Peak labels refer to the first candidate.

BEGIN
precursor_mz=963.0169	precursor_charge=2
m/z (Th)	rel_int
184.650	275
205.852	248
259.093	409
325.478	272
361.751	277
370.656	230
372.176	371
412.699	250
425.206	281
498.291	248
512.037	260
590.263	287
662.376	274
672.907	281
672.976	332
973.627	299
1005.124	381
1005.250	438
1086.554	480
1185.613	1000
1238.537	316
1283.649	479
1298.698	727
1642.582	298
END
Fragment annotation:
- y6, 662.376
- y9 +NYF, 1086.554
- y10 +V, 1185.613
- y11 +I, 1298.698
- b2 +EE, 259.093
- b3 +I, 372.176
- b4-H2O, 425.206
Likeliest peptide: EEIAALIVNYFSSIVEK, probable, 90%
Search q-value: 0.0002
Measured neutral mass: 1924.019 Da
Order not fixed by the main ion series: A4-L6, N9-F11, S12-K17

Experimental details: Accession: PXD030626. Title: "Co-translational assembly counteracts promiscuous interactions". The analysed material came from Saccharomyces cerevisiae. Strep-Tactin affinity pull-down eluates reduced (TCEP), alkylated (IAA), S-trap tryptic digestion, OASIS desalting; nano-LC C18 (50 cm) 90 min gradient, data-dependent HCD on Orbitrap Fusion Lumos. Conditions of this sample: material: affinity pull-down eluate. Enzymatic digestion was performed using trypsin. Recorded on Orbitrap Fusion Lumos. Fragments with a clear isotope pattern were recalculated as singly charged ions.